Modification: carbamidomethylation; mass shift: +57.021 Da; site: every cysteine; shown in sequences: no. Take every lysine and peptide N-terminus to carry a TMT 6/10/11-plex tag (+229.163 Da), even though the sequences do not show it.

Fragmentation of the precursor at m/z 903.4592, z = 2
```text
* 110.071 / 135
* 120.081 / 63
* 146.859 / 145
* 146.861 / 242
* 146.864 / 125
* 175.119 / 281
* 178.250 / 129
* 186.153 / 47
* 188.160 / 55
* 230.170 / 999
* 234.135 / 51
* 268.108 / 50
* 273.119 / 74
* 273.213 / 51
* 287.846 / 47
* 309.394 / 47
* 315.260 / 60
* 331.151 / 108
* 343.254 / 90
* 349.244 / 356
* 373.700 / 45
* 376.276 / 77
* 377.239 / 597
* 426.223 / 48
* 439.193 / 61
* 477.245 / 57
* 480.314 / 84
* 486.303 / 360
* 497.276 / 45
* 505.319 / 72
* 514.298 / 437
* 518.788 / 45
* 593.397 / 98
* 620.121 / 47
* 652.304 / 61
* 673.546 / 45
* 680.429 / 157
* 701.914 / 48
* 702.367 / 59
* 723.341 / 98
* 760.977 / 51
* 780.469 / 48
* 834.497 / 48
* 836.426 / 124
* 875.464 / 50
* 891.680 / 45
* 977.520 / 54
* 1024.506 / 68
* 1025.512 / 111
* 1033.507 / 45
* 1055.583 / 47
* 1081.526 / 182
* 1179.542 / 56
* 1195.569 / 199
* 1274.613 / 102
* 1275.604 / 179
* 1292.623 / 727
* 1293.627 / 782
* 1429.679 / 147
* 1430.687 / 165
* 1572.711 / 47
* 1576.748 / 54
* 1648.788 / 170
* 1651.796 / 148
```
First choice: FHPNGSTLASAGFDR (0.99)
Mods: only the fixed ones | Elemental formula: C77[13C]4H121N22[15N]O24 | Mass error: -1.2 ppm | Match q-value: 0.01
Annotated peaks:
110.071 → H immonium
120.081 → F immonium
175.119 → y1
230.170 → tag ion
273.119 → y2-NH3
349.244 → a1
377.239 → b1
486.303 → a2
514.298 → b2
652.304 → y6
723.341 → y7
836.426 → y8
1024.506 → y10
1081.526 → y11
1195.569 → y12
1274.613 → y13-H2O
1275.604 → y13-NH3
1292.623 → y13
1293.627 → y13 isotope
1429.679 → y14
1430.687 → y14 isotope

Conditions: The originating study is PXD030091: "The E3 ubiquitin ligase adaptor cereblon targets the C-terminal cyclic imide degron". Species in the dataset: Homo sapiens and Bos taurus. The sample: strain: HEK293T; material: cells. Digestion was done with trypsin. Mass spectrometer Orbitrap Fusion Lumos, fragmentation HCD.